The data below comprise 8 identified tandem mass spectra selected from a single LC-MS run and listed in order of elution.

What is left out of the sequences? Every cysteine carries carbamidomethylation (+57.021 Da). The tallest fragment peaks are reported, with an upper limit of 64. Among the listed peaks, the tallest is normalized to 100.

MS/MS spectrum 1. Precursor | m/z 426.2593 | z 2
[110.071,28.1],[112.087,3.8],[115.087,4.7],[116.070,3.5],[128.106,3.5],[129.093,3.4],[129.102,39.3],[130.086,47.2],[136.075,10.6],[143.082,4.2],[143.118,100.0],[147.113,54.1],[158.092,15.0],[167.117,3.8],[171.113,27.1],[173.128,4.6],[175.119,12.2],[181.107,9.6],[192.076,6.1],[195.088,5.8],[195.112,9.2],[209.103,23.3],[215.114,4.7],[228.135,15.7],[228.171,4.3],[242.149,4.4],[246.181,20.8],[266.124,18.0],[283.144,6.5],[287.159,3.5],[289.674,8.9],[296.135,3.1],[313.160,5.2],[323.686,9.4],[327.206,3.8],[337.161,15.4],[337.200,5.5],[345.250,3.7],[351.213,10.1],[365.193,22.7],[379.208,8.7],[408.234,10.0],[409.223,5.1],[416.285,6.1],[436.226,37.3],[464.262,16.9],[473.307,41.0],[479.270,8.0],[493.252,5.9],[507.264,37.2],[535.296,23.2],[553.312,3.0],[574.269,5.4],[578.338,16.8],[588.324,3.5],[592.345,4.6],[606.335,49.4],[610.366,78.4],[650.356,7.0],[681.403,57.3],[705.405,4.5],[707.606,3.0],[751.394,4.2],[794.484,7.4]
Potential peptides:
1. GIAHGAVVK	99%
Observed mass: 850.504 Da
Annotated peaks:
[110.071,28.1] (Imm-H),[112.087,3.8] (n/a),[115.087,4.7] (n/a),[116.070,3.5] (n/a),[128.106,3.5] (n/a),[129.093,3.4] (n/a),[129.102,39.3] (y1-H2O),[130.086,47.2] (y1-NH3),[136.075,10.6] (n/a),[143.082,4.2] (n/a),[143.118,100.0] (a2),[147.113,54.1] (y1),[158.092,15.0] (n/a),[167.117,3.8] (n/a),[171.113,27.1] (b2),[173.128,4.6] (n/a),[175.119,12.2] (n/a),[181.107,9.6] (internal AH-CO),[192.076,6.1] (n/a),[195.088,5.8] (internal HG),[195.112,9.2] (n/a),[209.103,23.3] (internal AH),[215.114,4.7] (n/a),[228.135,15.7] (internal GAV),[228.171,4.3] (y2-H2O),[242.149,4.4] (b3),[246.181,20.8] (y2),[266.124,18.0] (internal AHG),[283.144,6.5] (n/a),[287.159,3.5] (n/a),[289.674,8.9] (n/a),[296.135,3.1] (n/a),[313.160,5.2] (n/a),[323.686,9.4] (n/a),[327.206,3.8] (n/a),[337.161,15.4] (internal AHGA),[337.200,5.5] (n/a),[345.250,3.7] (y3),[351.213,10.1] (a4),[365.193,22.7] (internal HGAV),[379.208,8.7] (b4),[408.234,10.0] (a5),[409.223,5.1] (n/a),[416.285,6.1] (y4),[436.226,37.3] (b5),[464.262,16.9] (n/a),[473.307,41.0] (y5),[479.270,8.0] (a6),[493.252,5.9] (n/a),[507.264,37.2] (b6),[535.296,23.2] (n/a),[553.312,3.0] (n/a),[574.269,5.4] (n/a),[578.338,16.8] (a7),[588.324,3.5] (b7-H2O),[592.345,4.6] (n/a),[606.335,49.4] (b7),[610.366,78.4] (y6),[650.356,7.0] (n/a),[681.403,57.3] (y7),[705.405,4.5] (b8),[707.606,3.0] (n/a),[751.394,4.2] (n/a),[794.484,7.4] (y8)

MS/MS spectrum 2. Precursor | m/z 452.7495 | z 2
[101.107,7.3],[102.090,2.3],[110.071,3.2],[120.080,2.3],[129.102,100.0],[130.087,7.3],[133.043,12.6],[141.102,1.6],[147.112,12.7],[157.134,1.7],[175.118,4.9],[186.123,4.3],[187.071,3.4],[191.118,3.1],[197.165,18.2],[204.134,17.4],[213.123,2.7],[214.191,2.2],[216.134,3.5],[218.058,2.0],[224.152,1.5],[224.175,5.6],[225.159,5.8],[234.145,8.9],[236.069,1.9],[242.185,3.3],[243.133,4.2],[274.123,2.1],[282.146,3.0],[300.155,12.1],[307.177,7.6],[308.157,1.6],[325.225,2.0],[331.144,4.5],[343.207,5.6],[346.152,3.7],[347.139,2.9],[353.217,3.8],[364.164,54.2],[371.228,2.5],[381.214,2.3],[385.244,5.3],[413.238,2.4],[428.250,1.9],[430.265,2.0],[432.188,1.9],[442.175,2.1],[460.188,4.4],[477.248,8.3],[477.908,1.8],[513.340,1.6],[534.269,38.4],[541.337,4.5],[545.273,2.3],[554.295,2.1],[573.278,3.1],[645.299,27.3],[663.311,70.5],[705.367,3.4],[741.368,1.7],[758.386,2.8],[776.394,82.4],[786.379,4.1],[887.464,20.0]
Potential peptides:
1. KLEGLCGK	99%
Observed mass: 903.484 Da
Annotated peaks:
[101.107,7.3] (a1),[102.090,2.3] (n/a),[110.071,3.2] (n/a),[120.080,2.3] (n/a),[129.102,100.0] (y1-H2O),[130.087,7.3] (y1-NH3),[133.043,12.6] (Imm-C(cam)),[141.102,1.6] (n/a),[147.112,12.7] (y1),[157.134,1.7] (n/a),[175.118,4.9] (n/a),[186.123,4.3] (y2-H2O),[187.071,3.4] (internal EG),[191.118,3.1] (n/a),[197.165,18.2] (n/a),[204.134,17.4] (y2),[213.123,2.7] (n/a),[214.191,2.2] (a2),[216.134,3.5] (n/a),[218.058,2.0] (internal CG),[224.152,1.5] (n/a),[224.175,5.6] (b2-H2O),[225.159,5.8] (b2-NH3),[234.145,8.9] (n/a),[236.069,1.9] (n/a),[242.185,3.3] (b2),[243.133,4.2] (internal LE),[274.123,2.1] (internal LC),[282.146,3.0] (internal LEG-H2O),[300.155,12.1] (internal LEG),[307.177,7.6] (n/a),[308.157,1.6] (n/a),[325.225,2.0] (n/a),[331.144,4.5] (internal GLC),[343.207,5.6] (n/a),[346.152,3.7] (y3-H2O),[347.139,2.9] (y3-NH3),[353.217,3.8] (b3-H2O),[364.164,54.2] (y3),[371.228,2.5] (b3),[381.214,2.3] (n/a),[385.244,5.3] (n/a),[413.238,2.4] (internal LEGL),[428.250,1.9] (b4),[430.265,2.0] (n/a),[432.188,1.9] (n/a),[442.175,2.1] (n/a),[460.188,4.4] (internal EGLC),[477.248,8.3] (y4),[477.908,1.8] (n/a),[513.340,1.6] (a5),[534.269,38.4] (y5),[541.337,4.5] (b5),[545.273,2.3] (n/a),[554.295,2.1] (n/a),[573.278,3.1] (n/a),[645.299,27.3] (y6-H2O),[663.311,70.5] (y6),[705.367,3.4] (n/a),[741.368,1.7] (n/a),[758.386,2.8] (b7),[776.394,82.4] (y7),[786.379,4.1] (n/a),[887.464,20.0] (n/a)

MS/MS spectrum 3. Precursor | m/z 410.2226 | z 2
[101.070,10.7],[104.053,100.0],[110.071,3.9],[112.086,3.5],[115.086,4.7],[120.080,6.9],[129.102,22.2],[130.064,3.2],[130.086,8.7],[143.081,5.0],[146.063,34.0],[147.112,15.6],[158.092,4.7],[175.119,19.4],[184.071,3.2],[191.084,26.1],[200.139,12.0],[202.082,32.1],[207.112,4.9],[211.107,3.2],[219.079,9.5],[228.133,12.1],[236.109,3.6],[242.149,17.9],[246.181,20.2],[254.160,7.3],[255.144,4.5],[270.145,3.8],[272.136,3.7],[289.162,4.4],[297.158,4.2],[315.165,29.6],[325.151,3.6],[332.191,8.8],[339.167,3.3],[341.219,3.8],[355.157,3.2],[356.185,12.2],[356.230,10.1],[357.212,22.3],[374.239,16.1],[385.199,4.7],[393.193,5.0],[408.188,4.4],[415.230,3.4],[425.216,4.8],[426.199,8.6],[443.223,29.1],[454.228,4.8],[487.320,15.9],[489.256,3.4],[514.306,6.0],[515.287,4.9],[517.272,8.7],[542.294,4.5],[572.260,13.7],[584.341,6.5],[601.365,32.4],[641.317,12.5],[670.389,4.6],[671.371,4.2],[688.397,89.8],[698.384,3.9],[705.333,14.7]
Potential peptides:
1. MSNLQVK	99%
Observed mass: 818.431 Da
Annotated peaks:
[101.070,10.7] (Imm-Q),[104.053,100.0] (Imm-M),[110.071,3.9] (n/a),[112.086,3.5] (n/a),[115.086,4.7] (n/a),[120.080,6.9] (n/a),[129.102,22.2] (y1-H2O),[130.064,3.2] (n/a),[130.086,8.7] (y1-NH3),[143.081,5.0] (n/a),[146.063,34.0] (n/a),[147.112,15.6] (y1),[158.092,4.7] (n/a),[175.119,19.4] (n/a),[184.071,3.2] (internal SN-H2O),[191.084,26.1] (a2),[200.139,12.0] (internal NL-CO),[202.082,32.1] (internal SN),[207.112,4.9] (n/a),[211.107,3.2] (n/a),[219.079,9.5] (b2),[228.133,12.1] (internal NL),[236.109,3.6] (n/a),[242.149,17.9] (internal LQ),[246.181,20.2] (y2),[254.160,7.3] (n/a),[255.144,4.5] (n/a),[270.145,3.8] (n/a),[272.136,3.7] (n/a),[289.162,4.4] (n/a),[297.158,4.2] (internal SNL-H2O),[315.165,29.6] (internal SNL),[325.151,3.6] (n/a),[332.191,8.8] (n/a),[339.167,3.3] (n/a),[341.219,3.8] (internal LQV),[355.157,3.2] (n/a),[356.185,12.2] (n/a),[356.230,10.1] (y3-H2O),[357.212,22.3] (y3-NH3),[374.239,16.1] (y3),[385.199,4.7] (n/a),[393.193,5.0] (n/a),[408.188,4.4] (n/a),[415.230,3.4] (n/a),[425.216,4.8] (n/a),[426.199,8.6] (n/a),[443.223,29.1] (internal SNLQ),[454.228,4.8] (n/a),[487.320,15.9] (y4),[489.256,3.4] (n/a),[514.306,6.0] (n/a),[515.287,4.9] (n/a),[517.272,8.7] (n/a),[542.294,4.5] (n/a),[572.260,13.7] (n/a),[584.341,6.5] (y5-NH3),[601.365,32.4] (y5),[641.317,12.5] (n/a),[670.389,4.6] (y6-H2O),[671.371,4.2] (y6-NH3),[688.397,89.8] (y6),[698.384,3.9] (n/a),[705.333,14.7] (n/a)

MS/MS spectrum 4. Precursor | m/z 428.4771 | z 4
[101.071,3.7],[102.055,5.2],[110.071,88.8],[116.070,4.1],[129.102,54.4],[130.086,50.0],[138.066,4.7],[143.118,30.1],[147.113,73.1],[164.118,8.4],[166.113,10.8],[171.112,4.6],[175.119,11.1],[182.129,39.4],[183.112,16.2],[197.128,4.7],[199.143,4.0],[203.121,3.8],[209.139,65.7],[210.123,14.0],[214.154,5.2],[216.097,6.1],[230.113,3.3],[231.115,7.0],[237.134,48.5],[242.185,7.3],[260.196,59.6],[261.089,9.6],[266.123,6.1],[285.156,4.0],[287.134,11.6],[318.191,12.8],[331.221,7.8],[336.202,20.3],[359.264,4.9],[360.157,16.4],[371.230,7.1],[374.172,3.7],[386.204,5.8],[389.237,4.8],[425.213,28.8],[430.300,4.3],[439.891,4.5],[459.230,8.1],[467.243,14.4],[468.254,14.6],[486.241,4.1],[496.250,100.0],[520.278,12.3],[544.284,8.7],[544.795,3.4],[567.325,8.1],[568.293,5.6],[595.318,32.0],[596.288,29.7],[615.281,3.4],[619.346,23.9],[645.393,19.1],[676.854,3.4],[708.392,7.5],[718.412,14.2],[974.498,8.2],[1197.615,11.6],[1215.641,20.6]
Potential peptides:
1. AVSTHQITQLEGDRR	90%
Observed mass: 1709.879 Da
Annotated peaks:
[101.071,3.7] (Imm-Q),[102.055,5.2] (Imm-E),[110.071,88.8] (Imm-H),[116.070,4.1] (n/a),[129.102,54.4] (n/a),[130.086,50.0] (n/a),[138.066,4.7] (n/a),[143.118,30.1] (a2),[147.113,73.1] (n/a),[164.118,8.4] (n/a),[166.113,10.8] (y2(2+)),[171.112,4.6] (b2),[175.119,11.1] (y1),[182.129,39.4] (n/a),[183.112,16.2] (n/a),[197.128,4.7] (n/a),[199.143,4.0] (n/a),[203.121,3.8] (n/a),[209.139,65.7] (n/a),[210.123,14.0] (n/a),[214.154,5.2] (n/a),[216.097,6.1] (n/a),[230.113,3.3] (n/a),[231.115,7.0] (n/a),[237.134,48.5] (n/a),[242.185,7.3] (n/a),[260.196,59.6] (n/a),[261.089,9.6] (n/a),[266.123,6.1] (n/a),[285.156,4.0] (n/a),[287.134,11.6] (n/a),[318.191,12.8] (n/a),[331.221,7.8] (y2),[336.202,20.3] (n/a),[359.264,4.9] (n/a),[360.157,16.4] (n/a),[371.230,7.1] (n/a),[374.172,3.7] (n/a),[386.204,5.8] (n/a),[389.237,4.8] (n/a),[425.213,28.8] (internal VSTH),[430.300,4.3] (n/a),[439.891,4.5] (n/a),[459.230,8.1] (n/a),[467.243,14.4] (n/a),[468.254,14.6] (a5),[486.241,4.1] (y4-NH3),[496.250,100.0] (b5),[520.278,12.3] (n/a),[544.284,8.7] (n/a),[544.795,3.4] (n/a),[567.325,8.1] (n/a),[568.293,5.6] (n/a),[595.318,32.0] (n/a),[596.288,29.7] (n/a),[615.281,3.4] (y5-NH3),[619.346,23.9] (n/a),[645.393,19.1] (n/a),[676.854,3.4] (y11(2+)),[708.392,7.5] (n/a),[718.412,14.2] (n/a),[974.498,8.2] (y8),[1197.615,11.6] (n/a),[1215.641,20.6] (y10)
Further peaks fit a co-eluting peptide: HVVMELK, charge 2, m/z 428.24; its peaks: y1 147.113, b2 237.134, y2 260.196, b3 336.202, y3 389.237, b4 467.243, y4 520.278, b5 596.288, y5 619.346, y6 718.412

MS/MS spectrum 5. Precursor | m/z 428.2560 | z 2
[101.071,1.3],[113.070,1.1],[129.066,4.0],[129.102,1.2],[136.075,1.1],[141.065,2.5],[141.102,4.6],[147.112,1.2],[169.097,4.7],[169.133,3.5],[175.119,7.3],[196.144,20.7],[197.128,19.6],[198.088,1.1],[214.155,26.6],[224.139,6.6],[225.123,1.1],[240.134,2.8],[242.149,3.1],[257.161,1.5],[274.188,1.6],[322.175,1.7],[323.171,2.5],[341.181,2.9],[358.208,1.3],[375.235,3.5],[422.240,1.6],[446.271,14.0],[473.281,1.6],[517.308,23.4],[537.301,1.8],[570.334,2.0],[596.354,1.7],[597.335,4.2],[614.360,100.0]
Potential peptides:
1. QLPAATVR	99%
Observed mass: 854.497 Da
Annotated peaks:
[101.071,1.3] (a1),[113.070,1.1] (n/a),[129.066,4.0] (n/a),[129.102,1.2] (n/a),[136.075,1.1] (n/a),[141.065,2.5] (n/a),[141.102,4.6] (internal PA-CO),[147.112,1.2] (n/a),[169.097,4.7] (internal PA),[169.133,3.5] (n/a),[175.119,7.3] (y1),[196.144,20.7] (n/a),[197.128,19.6] (n/a),[198.088,1.1] (n/a),[214.155,26.6] (a2),[224.139,6.6] (b2-H2O),[225.123,1.1] (b2-NH3),[240.134,2.8] (internal PAA),[242.149,3.1] (b2),[257.161,1.5] (y2-NH3),[274.188,1.6] (y2),[322.175,1.7] (b3-NH3),[323.171,2.5] (n/a),[341.181,2.9] (internal PAAT),[358.208,1.3] (y3-NH3),[375.235,3.5] (y3),[422.240,1.6] (n/a),[446.271,14.0] (y4),[473.281,1.6] (n/a),[517.308,23.4] (y5),[537.301,1.8] (n/a),[570.334,2.0] (n/a),[596.354,1.7] (y6-H2O),[597.335,4.2] (y6-NH3),[614.360,100.0] (y6)

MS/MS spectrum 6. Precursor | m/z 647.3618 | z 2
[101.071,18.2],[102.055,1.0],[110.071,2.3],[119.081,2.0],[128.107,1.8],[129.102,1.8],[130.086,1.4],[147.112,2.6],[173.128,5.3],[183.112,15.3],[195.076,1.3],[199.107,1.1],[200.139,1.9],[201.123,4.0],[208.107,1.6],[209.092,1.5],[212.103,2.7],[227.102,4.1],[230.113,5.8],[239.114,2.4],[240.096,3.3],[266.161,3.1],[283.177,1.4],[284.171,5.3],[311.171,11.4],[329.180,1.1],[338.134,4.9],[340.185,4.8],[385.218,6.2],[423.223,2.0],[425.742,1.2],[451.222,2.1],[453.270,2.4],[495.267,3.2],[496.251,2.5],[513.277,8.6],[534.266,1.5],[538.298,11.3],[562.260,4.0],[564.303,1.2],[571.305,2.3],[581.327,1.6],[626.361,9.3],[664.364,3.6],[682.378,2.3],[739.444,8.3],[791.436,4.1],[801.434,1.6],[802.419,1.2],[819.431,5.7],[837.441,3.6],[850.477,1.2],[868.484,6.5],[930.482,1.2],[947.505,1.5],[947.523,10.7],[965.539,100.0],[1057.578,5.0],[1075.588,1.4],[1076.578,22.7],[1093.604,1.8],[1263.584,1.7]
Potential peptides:
1. VTQPELIQTHK	99%
Observed mass: 1292.709 Da
Annotated peaks:
[101.071,18.2] (Imm-Q),[102.055,1.0] (Imm-E),[110.071,2.3] (Imm-H),[119.081,2.0] (n/a),[128.107,1.8] (n/a),[129.102,1.8] (y1-H2O),[130.086,1.4] (y1-NH3),[147.112,2.6] (y1),[173.128,5.3] (a2),[183.112,15.3] (b2-H2O),[195.076,1.3] (n/a),[199.107,1.1] (internal PE-CO),[200.139,1.9] (n/a),[201.123,4.0] (b2),[208.107,1.6] (n/a),[209.092,1.5] (internal PE-H2O),[212.103,2.7] (internal TQ-H2O),[227.102,4.1] (internal PE),[230.113,5.8] (internal TQ),[239.114,2.4] (internal TH),[240.096,3.3] (n/a),[266.161,3.1] (y2-H2O),[283.177,1.4] (n/a),[284.171,5.3] (y2),[311.171,11.4] (b3-H2O),[329.180,1.1] (b3),[338.134,4.9] (n/a),[340.185,4.8] (internal PEL),[385.218,6.2] (y3),[423.223,2.0] (n/a),[425.742,1.2] (y7-H2O(2+)),[451.222,2.1] (n/a),[453.270,2.4] (internal PELI),[495.267,3.2] (y4-H2O),[496.251,2.5] (y4-NH3),[513.277,8.6] (y4),[534.266,1.5] (n/a),[538.298,11.3] (y9-H2O(2+)),[562.260,4.0] (n/a),[564.303,1.2] (n/a),[571.305,2.3] (n/a),[581.327,1.6] (internal PELIQ),[626.361,9.3] (y5),[664.364,3.6] (n/a),[682.378,2.3] (internal PELIQT),[739.444,8.3] (y6),[791.436,4.1] (n/a),[801.434,1.6] (n/a),[802.419,1.2] (n/a),[819.431,5.7] (n/a),[837.441,3.6] (n/a),[850.477,1.2] (y7-H2O),[868.484,6.5] (y7),[930.482,1.2] (n/a),[947.505,1.5] (n/a),[947.523,10.7] (y8-H2O),[965.539,100.0] (y8),[1057.578,5.0] (n/a),[1075.588,1.4] (y9-H2O),[1076.578,22.7] (y9-NH3),[1093.604,1.8] (y9),[1263.584,1.7] (n/a)

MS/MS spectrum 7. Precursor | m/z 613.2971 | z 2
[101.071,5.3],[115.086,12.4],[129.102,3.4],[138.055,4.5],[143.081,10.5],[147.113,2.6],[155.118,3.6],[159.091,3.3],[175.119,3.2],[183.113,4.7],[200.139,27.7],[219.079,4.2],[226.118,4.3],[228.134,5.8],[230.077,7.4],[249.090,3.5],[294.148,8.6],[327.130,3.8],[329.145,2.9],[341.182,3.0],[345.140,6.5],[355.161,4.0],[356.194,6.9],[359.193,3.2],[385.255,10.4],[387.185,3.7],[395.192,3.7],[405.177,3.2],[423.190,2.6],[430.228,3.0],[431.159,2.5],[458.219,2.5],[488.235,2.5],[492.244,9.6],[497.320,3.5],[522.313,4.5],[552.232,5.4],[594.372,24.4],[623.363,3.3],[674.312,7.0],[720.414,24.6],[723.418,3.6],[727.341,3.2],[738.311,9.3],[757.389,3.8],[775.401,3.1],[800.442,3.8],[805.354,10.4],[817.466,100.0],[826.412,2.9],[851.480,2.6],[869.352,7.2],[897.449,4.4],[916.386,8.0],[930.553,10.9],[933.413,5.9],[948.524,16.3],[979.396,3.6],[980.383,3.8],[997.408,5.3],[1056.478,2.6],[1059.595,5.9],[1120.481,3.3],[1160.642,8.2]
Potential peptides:
1. DNVAVMATGYGK	90%
Observed mass: 1224.580 Da
Annotated peaks:
[101.071,5.3] (n/a),[115.086,12.4] (n/a),[129.102,3.4] (y1-H2O),[138.055,4.5] (n/a),[143.081,10.5] (n/a),[147.113,2.6] (y1),[155.118,3.6] (n/a),[159.091,3.3] (n/a),[175.119,3.2] (n/a),[183.113,4.7] (n/a),[200.139,27.7] (n/a),[219.079,4.2] (n/a),[226.118,4.3] (n/a),[228.134,5.8] (n/a),[230.077,7.4] (b2),[249.090,3.5] (n/a),[294.148,8.6] (n/a),[327.130,3.8] (n/a),[329.145,2.9] (b3),[341.182,3.0] (n/a),[345.140,6.5] (n/a),[355.161,4.0] (n/a),[356.194,6.9] (n/a),[359.193,3.2] (n/a),[385.255,10.4] (n/a),[387.185,3.7] (n/a),[395.192,3.7] (n/a),[405.177,3.2] (n/a),[423.190,2.6] (n/a),[430.228,3.0] (n/a),[431.159,2.5] (n/a),[458.219,2.5] (n/a),[488.235,2.5] (n/a),[492.244,9.6] (n/a),[497.320,3.5] (n/a),[522.313,4.5] (n/a),[552.232,5.4] (n/a),[594.372,24.4] (n/a),[623.363,3.3] (n/a),[674.312,7.0] (n/a),[720.414,24.6] (n/a),[723.418,3.6] (n/a),[727.341,3.2] (y7),[738.311,9.3] (n/a),[757.389,3.8] (n/a),[775.401,3.1] (n/a),[800.442,3.8] (n/a),[805.354,10.4] (n/a),[817.466,100.0] (n/a),[826.412,2.9] (y8),[851.480,2.6] (n/a),[869.352,7.2] (n/a),[897.449,4.4] (y9),[916.386,8.0] (n/a),[930.553,10.9] (n/a),[933.413,5.9] (n/a),[948.524,16.3] (n/a),[979.396,3.6] (n/a),[980.383,3.8] (n/a),[997.408,5.3] (n/a),[1056.478,2.6] (n/a),[1059.595,5.9] (n/a),[1120.481,3.3] (n/a),[1160.642,8.2] (n/a)

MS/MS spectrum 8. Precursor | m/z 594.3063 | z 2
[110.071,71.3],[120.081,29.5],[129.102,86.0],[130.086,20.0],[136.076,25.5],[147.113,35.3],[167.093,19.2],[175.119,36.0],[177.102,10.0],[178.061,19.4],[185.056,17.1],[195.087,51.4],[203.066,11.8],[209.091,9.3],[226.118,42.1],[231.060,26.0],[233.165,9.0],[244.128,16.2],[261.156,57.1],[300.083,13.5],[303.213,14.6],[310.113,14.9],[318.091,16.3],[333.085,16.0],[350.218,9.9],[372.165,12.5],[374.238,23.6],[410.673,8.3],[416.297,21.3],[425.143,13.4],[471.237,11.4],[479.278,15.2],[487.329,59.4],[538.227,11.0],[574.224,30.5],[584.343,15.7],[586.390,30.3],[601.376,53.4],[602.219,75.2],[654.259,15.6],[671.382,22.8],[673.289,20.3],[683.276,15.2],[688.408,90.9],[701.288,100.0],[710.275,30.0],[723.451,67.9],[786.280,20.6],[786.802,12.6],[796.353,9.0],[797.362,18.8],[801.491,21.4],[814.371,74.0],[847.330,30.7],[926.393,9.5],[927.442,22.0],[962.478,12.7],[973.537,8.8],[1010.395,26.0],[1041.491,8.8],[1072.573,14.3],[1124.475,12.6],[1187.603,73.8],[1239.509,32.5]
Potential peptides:
1. DDSFHVILNK	99%
Observed mass: 1186.598 Da
Annotated peaks:
[110.071,71.3] (Imm-H),[120.081,29.5] (Imm-F),[129.102,86.0] (y1-H2O),[130.086,20.0] (y1-NH3),[136.076,25.5] (n/a),[147.113,35.3] (y1),[167.093,19.2] (n/a),[175.119,36.0] (n/a),[177.102,10.0] (n/a),[178.061,19.4] (n/a),[185.056,17.1] (n/a),[195.087,51.4] (n/a),[203.066,11.8] (a2),[209.091,9.3] (n/a),[226.118,42.1] (n/a),[231.060,26.0] (b2),[233.165,9.0] (n/a),[244.128,16.2] (y2-NH3),[261.156,57.1] (y2),[300.083,13.5] (b3-H2O),[303.213,14.6] (n/a),[310.113,14.9] (n/a),[318.091,16.3] (b3),[333.085,16.0] (n/a),[350.218,9.9] (internal HVI),[372.165,12.5] (internal SFH),[374.238,23.6] (y3),[410.673,8.3] (n/a),[416.297,21.3] (n/a),[425.143,13.4] (n/a),[471.237,11.4] (internal SFHV),[479.278,15.2] (y8(2+)),[487.329,59.4] (y4),[538.227,11.0] (n/a),[574.224,30.5] (a5),[584.343,15.7] (n/a),[586.390,30.3] (y5),[601.376,53.4] (n/a),[602.219,75.2] (b5),[654.259,15.6] (n/a),[671.382,22.8] (n/a),[673.289,20.3] (a6),[683.276,15.2] (b6-H2O),[688.408,90.9] (n/a),[701.288,100.0] (b6),[710.275,30.0] (n/a),[723.451,67.9] (y6),[786.280,20.6] (n/a),[786.802,12.6] (n/a),[796.353,9.0] (b7-H2O),[797.362,18.8] (n/a),[801.491,21.4] (n/a),[814.371,74.0] (b7),[847.330,30.7] (n/a),[926.393,9.5] (n/a),[927.442,22.0] (b8),[962.478,12.7] (n/a),[973.537,8.8] (n/a),[1010.395,26.0] (n/a),[1041.491,8.8] (b9),[1072.573,14.3] (y9),[1124.475,12.6] (n/a),[1187.603,73.8] (precursor),[1239.509,32.5] (n/a)

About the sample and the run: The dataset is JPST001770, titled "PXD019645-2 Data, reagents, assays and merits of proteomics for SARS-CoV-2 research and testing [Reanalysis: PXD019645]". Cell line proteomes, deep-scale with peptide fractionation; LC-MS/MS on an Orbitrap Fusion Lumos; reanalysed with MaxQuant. Digest: trypsin. Acquisition was done on Orbitrap Fusion Lumos.